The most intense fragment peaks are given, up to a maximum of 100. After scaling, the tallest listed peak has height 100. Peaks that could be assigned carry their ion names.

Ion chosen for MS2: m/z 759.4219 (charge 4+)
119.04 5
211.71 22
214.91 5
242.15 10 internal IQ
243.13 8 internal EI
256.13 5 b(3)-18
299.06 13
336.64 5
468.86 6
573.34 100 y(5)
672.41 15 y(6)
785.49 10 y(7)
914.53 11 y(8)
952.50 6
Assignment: ATTVENLDVIPATIQLAGAEIELVPTISR
Confidence: 0.60
Could also be: none close
Measured neutral mass: 3033.658 Da

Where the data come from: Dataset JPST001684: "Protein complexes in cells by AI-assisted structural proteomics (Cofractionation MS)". Origin (species): Bacillus subtilis subsp. subtilis str. 168. Recorded for this sample: strain: 168. Proteins were subjected to digestion with trypsin. Spectra were acquired on Q Exactive.